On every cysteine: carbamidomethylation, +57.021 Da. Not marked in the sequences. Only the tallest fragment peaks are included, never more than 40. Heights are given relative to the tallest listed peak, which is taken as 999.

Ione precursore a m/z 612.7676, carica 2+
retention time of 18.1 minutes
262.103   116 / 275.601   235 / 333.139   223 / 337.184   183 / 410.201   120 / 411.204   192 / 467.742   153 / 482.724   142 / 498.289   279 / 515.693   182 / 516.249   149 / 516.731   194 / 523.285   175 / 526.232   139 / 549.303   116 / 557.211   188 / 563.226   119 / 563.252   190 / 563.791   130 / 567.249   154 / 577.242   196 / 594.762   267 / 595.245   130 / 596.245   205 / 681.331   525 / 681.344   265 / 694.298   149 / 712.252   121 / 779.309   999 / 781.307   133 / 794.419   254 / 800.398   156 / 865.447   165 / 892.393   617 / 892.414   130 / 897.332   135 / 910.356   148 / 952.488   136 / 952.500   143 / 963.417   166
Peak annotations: 779.309 y_7+ | 892.393 y_8+ | 262.103 b_3+ | 333.139 b_4+ | 681.331 y_7-H3PO4+ | 794.419 y_8-H3PO4+ | 865.447 y_9-H3PO4+ | 952.488 y_10-H3PO4+ | 516.731 y_10-H2O++
Putative peptide: SSSALDS(+79.97)PAGPR
Assignment confidence: good
Modifications: phosphorylation on S7
Precursor mass error: +1.9 ppm
Protein: Centrosomal protein of 131 kDa (CEP131, Q9UPN4)
Taxon: Homo sapiens
Precursor neutral mass: 1223.521 Da
Residues whose order the peaks leave open: D6-R12

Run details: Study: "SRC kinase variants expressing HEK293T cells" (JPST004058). Source species: Homo sapiens. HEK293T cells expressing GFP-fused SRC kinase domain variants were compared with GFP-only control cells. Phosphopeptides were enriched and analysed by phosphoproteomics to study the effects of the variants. Conditions of this sample: strain: HEK293T; material: cell lysate; extract: TiO2 phosphopeptide enrichment. The protein sample was treated with trypsin for digestion.